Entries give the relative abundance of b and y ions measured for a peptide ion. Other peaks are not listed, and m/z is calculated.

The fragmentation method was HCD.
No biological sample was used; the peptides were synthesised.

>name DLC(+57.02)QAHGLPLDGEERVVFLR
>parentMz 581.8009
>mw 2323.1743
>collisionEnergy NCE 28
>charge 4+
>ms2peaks
picco 175.119 int. 3 (y1)
picco 229.118 int. 10 (b2)
picco 288.203 int. 1 (y2)
picco 389.149 int. 2 (b3)
picco 391.666 int. 2 (b7++)
picco 395.258 int. 1 (y6++)
picco 435.271 int. 1 (y3)
picco 448.208 int. 1 (b8++)
picco 459.780 int. 6 (y7++)
picco 477.265 int. 21 (y12+++)
picco 496.735 int. 1 (b9++)
picco 524.301 int. 1 (y8++)
picco 534.340 int. 1 (y4)
picco 552.812 int. 20 (y9++)
picco 579.653 int. 7 (y15+++)
picco 588.245 int. 1 (b5)
picco 603.332 int. 6 (y16+++)
picco 610.325 int. 17 (y10++)
picco 633.408 int. 1 (y5)
picco 639.301 int. 3 (b12++)
picco 646.018 int. 6 (y17+++)
picco 666.867 int. 10 (y11++)
picco 699.362 int. 100 (y18+++)
picco 715.394 int. 50 (y12++)
picco 737.056 int. 1 (y19+++)
picco 771.936 int. 2 (y13++)
picco 782.325 int. 3 (b7)
picco 800.446 int. 12 (y14++)
picco 868.976 int. 6 (y15++)
picco 895.409 int. 6 (b8)
picco 904.494 int. 4 (y16++)
picco 992.462 int. 1 (b9)
picco 1104.616 int. 1 (y9)
END

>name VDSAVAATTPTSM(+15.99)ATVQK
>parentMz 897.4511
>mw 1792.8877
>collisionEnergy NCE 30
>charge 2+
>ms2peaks
picco 215.103 int. 13 (b2)
picco 275.171 int. 14 (y2)
picco 302.135 int. 23 (b3)
picco 373.172 int. 82 (b4)
picco 374.240 int. 5 (y3)
picco 472.240 int. 25 (b5)
picco 475.287 int. 15 (y4)
picco 489.750 int. 3 (y9++)
picco 543.277 int. 22 (b6)
picco 546.325 int. 9 (y5)
picco 614.314 int. 13 (b7)
picco 626.316 int. 6 (y12++)
picco 693.360 int. 8 (y6)
picco 715.362 int. 5 (b8)
picco 780.392 int. 14 (y7)
picco 978.492 int. 100 (y9)
picco 1079.540 int. 35 (y10)
picco 1180.588 int. 52 (y11)
picco 1251.625 int. 42 (y12)
picco 1322.662 int. 51 (y13)
picco 1421.730 int. 5 (y14)
END

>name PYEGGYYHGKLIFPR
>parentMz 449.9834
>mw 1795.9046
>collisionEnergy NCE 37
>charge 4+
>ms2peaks
picco 175.119 int. 69 (y1)
picco 210.124 int. 3 (y3++)
picco 261.123 int. 32 (b2)
picco 272.172 int. 100 (y2)
picco 390.166 int. 11 (b3)
picco 419.240 int. 88 (y3)
picco 447.187 int. 4 (b4)
picco 484.295 int. 37 (y8++)
picco 504.209 int. 6 (b5)
picco 532.324 int. 49 (y4)
picco 565.827 int. 11 (y9++)
picco 645.408 int. 32 (y5)
picco 704.380 int. 13 (y12++)
picco 768.902 int. 5 (y13++)
picco 773.503 int. 18 (y6)
picco 830.525 int. 62 (y7)
picco 967.584 int. 20 (y8)
picco 1130.647 int. 5 (y9)
END

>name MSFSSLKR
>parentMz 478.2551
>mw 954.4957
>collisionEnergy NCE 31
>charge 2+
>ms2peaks
picco 175.119 int. 28 (y1)
picco 219.080 int. 30 (b2)
picco 252.169 int. 2 (y4++)
picco 295.685 int. 9 (y5++)
picco 303.214 int. 6 (y2)
picco 366.148 int. 2 (b3)
picco 369.219 int. 38 (y6++)
picco 412.735 int. 44 (y7++)
picco 416.298 int. 7 (y3)
picco 453.180 int. 1 (b4)
picco 503.330 int. 32 (y4)
picco 590.362 int. 85 (y5)
picco 737.430 int. 80 (y6)
picco 824.462 int. 100 (y7)
END